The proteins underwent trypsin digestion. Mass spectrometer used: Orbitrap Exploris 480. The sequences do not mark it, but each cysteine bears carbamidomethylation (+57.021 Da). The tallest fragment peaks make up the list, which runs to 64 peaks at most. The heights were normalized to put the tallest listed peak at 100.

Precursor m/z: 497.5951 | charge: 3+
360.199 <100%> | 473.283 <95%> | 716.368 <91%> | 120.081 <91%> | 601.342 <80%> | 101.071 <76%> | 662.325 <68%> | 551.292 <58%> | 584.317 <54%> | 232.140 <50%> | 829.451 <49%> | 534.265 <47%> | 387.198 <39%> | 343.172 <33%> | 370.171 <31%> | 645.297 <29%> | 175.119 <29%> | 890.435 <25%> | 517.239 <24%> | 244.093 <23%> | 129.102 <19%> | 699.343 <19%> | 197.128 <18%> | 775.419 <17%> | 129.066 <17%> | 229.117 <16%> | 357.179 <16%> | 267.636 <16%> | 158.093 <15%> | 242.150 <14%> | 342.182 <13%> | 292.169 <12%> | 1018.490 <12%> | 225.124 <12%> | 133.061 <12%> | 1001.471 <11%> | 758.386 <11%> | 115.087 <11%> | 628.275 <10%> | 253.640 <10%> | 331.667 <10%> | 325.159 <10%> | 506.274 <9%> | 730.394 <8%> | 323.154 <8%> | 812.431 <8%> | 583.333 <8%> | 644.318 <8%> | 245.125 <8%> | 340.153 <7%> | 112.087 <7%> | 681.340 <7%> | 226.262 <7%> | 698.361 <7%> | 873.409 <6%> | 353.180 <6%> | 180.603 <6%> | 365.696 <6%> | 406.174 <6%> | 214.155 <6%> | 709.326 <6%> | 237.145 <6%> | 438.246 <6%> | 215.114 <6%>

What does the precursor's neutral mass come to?
The value is 1489.763 Da, the product of (m/z − 1.00728) and 3.

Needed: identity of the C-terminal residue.
Arginine, written R.

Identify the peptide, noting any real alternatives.
KGSNFQLDQLQGR
Match confidence: almost certain
Next best: n/a

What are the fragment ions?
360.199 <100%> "y(3)" | 473.283 <95%> "y(4)" | 716.368 <91%> "y(6)" | 120.081 <91%> "imm F" | 601.342 <80%> "y(5)" | 101.071 <76%> "imm Q" | 662.325 <68%> "b(6)" | 551.292 <58%> "unknown" | 584.317 <54%> "y(5)-NH3" | 232.140 <50%> "y(2)" | 829.451 <49%> "y(7)" | 534.265 <47%> "b(5)" | 387.198 <39%> "b(4)" | 343.172 <33%> "y(3)-NH3" | 370.171 <31%> "b(4)-NH3" | 645.297 <29%> "b(6)-NH3" | 175.119 <29%> "y(1)" | 890.435 <25%> "b(8)" | 517.239 <24%> "b(5)-NH3" | 244.093 <23%> "internal DQ" | 129.102 <19%> "unknown" | 699.343 <19%> "y(6)-NH3" | 197.128 <18%> "unknown" | 775.419 <17%> "unknown" | 129.066 <17%> "unknown" | 229.117 <16%> "internal LD" | 357.179 <16%> "internal QLD" | 267.636 <16%> "b(5)++" | 158.093 <15%> "y(1)-NH3" | 242.150 <14%> "internal QL" | 342.182 <13%> "unknown" | 292.169 <12%> "unknown" | 1018.490 <12%> "b(9)" | 225.124 <12%> "unknown" | 133.061 <12%> "unknown" | 1001.471 <11%> "b(9)-NH3" | 758.386 <11%> "b(7)-NH3" | 115.087 <11%> "unknown" | 628.275 <10%> "unknown" | 253.640 <10%> "unknown" | 331.667 <10%> "b(6)++" | 325.159 <10%> "unknown" | 506.274 <9%> "a(5)" | 730.394 <8%> "unknown" | 323.154 <8%> "b(6)-NH3++" | 812.431 <8%> "y(7)-NH3" | 583.333 <8%> "unknown" | 644.318 <8%> "b(6)-H2O" | 245.125 <8%> "unknown" | 340.153 <7%> "unknown" | 112.087 <7%> "imm R-NH3" | 681.340 <7%> "unknown" | 226.262 <7%> "unknown" | 698.361 <7%> "y(6)-H2O" | 873.409 <6%> "b(8)-NH3" | 353.180 <6%> "unknown" | 180.603 <6%> "y(3)++" | 365.696 <6%> "unknown" | 406.174 <6%> "internal GSNF" | 214.155 <6%> "internal QL-CO" | 709.326 <6%> "unknown" | 237.145 <6%> "y(4)++" | 438.246 <6%> "unknown" | 215.114 <6%> "y(2)-NH3"

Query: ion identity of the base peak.
The identity of the m/z 360.199 peak is y(3): the last 3 residues (QGR), charge 1+.

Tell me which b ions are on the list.
b4, b5, b6, b8 and b9.

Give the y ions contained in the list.
y1, y2, y3, y4, y5, y6 and y7.

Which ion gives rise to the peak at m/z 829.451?
The ion observed at m/z 829.451 is y(7). It represents the last 7 residues (LDQLQGR), charge 1+.